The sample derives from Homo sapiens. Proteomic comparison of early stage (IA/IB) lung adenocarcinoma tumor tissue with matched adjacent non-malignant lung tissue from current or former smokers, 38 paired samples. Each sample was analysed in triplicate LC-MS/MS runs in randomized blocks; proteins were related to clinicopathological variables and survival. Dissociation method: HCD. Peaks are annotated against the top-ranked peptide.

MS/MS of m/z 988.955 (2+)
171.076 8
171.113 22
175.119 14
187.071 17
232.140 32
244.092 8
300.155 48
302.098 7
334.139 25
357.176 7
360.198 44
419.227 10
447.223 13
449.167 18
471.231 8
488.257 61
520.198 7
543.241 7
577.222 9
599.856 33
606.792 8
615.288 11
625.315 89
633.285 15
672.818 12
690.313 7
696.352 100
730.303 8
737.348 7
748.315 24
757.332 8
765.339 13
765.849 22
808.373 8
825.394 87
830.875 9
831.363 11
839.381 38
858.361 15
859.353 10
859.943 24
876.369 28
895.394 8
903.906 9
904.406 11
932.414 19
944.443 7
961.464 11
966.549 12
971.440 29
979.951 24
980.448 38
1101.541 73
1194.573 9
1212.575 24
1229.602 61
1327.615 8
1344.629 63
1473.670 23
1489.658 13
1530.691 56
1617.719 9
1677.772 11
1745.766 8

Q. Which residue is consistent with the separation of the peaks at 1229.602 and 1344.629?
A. The gap comes to 115.027. The residue that fits is aspartate (D), residue mass 115.027.

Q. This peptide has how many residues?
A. 17 residues long.

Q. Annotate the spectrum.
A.
171.11  b(2)
175.12  y(1)
187.07  internal-GE
232.14  y(2)
244.09  internal-DQ
300.16  b(3)
302.10  internal-GED
334.14  internal-GEF
357.18  internal-DQI
360.20  y(3)
419.23  a(4)
447.22  b(4)
449.17  internal-FGED
471.23  y(4)-NH3
488.26  y(4)
606.79  y(10)-NH3²⁺
625.32  y(5)
633.29  b(6)
672.82  y(11)²⁺
696.35  y(6)
730.30  b(7)-H2O
748.32  b(7)
757.33  y(13)-NH3²⁺
765.85  y(13)²⁺
808.37  y(7)-NH3
825.39  y(7)
830.88  y(14)-NH3²⁺
839.38  y(14)²⁺
858.36  b(8)-H2O
859.35  b(8)-NH3
876.37  b(8)
895.39  y(15)-NH3²⁺
903.91  y(15)²⁺
904.41  y(15)²⁺ iso1
932.41  y(16)²⁺
971.44  b(9)-H2O
979.95  precursor-H2O²⁺
980.45  precursor-NH3²⁺
1101.54  y(9)
1212.58  y(10)-NH3
1229.60  y(10)
1344.63  y(11)
1473.67  y(12)
1489.66  b(13)
1530.69  y(13)
1617.72  b(14)
1677.77  y(14)
1745.77  b(15)

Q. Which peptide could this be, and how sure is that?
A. LGEFGEDQIYEAHQQGR 0.99

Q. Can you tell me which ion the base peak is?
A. Peak m/z 696.352 -> y(6): the last 6 residues (AHQQGR), charge 1+.